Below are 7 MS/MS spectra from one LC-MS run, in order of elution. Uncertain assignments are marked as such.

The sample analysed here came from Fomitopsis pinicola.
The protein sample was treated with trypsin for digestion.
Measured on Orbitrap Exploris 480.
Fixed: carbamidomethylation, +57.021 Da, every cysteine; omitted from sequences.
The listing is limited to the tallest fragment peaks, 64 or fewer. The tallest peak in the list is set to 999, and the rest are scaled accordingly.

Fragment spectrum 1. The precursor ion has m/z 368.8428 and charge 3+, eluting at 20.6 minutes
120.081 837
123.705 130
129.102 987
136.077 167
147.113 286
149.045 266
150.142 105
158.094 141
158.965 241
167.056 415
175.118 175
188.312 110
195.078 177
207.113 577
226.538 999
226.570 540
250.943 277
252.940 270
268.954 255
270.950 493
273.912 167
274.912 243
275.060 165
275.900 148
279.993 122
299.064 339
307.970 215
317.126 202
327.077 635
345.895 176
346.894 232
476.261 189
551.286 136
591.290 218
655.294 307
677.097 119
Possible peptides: unknown

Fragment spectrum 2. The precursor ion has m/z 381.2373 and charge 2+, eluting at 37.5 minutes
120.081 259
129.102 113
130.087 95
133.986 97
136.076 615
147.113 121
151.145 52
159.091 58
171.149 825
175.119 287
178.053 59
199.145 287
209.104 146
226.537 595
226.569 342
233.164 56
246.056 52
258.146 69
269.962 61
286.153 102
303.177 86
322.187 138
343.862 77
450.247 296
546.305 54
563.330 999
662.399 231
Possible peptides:
#1 VVAFVAR | 0.40
#2 something else | 0.60
Peak annotations:
120.081  Imm-F
171.149  a2
175.119  y1
199.145  b2
546.305  y5-NH3
563.330  y5
662.399  y6

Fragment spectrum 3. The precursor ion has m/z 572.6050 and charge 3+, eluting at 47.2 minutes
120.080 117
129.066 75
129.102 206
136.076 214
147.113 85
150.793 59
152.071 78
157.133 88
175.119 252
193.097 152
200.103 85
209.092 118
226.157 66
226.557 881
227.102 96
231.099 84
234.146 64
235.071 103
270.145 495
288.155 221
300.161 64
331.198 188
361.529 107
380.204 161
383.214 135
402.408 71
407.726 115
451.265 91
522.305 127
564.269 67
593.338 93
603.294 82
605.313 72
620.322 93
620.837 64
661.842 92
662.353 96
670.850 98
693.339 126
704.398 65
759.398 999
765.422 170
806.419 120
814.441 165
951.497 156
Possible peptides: no peptide assigned

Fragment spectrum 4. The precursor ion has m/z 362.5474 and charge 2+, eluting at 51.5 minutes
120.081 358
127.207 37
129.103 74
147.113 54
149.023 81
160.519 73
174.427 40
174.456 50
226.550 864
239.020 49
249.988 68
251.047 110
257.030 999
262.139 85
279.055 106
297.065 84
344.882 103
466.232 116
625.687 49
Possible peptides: no peptide assigned

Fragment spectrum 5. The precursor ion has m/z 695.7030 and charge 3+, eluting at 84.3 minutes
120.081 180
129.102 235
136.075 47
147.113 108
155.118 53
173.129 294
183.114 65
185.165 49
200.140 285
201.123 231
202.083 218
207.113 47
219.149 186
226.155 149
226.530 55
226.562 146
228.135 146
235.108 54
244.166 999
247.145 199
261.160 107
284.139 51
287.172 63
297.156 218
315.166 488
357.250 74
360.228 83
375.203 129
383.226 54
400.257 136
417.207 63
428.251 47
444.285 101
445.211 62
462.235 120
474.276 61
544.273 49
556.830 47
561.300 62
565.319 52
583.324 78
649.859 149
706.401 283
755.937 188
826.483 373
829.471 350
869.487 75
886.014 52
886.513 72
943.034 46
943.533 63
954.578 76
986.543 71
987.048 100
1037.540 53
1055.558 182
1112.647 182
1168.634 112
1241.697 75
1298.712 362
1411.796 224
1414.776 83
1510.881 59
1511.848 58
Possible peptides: unassigned
Several fragments fit a peptide of similar m/z: ISNIFVIGEGTKPWVSLPK, charge 3, m/z 695.73; its peaks: y1 147.113, b2 201.123, y2 244.166, b3 315.166, y3 357.250, b4 428.251, y4 444.285, y7 826.483, y8 954.578, y10 1112.647, y11 1241.697, y12 1298.712, y13 1411.796

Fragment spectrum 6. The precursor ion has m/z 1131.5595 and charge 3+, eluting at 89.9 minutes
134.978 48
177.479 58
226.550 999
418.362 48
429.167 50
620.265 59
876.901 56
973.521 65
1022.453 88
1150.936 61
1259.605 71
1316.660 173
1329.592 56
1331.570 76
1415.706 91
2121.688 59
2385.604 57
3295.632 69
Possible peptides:
#1 ASDVKDGDAYPQEFDLLIVGGGATGAGVAVDAASR | 0.60
#2 something else | 0.40
Peak annotations:
973.521  y11
1022.453  b10
1316.660  y16
1415.706  y17

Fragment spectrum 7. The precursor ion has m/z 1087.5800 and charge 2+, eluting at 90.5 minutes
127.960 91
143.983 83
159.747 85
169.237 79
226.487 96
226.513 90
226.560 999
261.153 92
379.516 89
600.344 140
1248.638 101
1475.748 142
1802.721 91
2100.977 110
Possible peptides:
#1 AITSNLVGGIGYFYGTSIVNK | 0.60
#2 something else | 0.40
Peak annotations:
261.153  y2
600.344  b6
1248.638  y11
1475.748  y14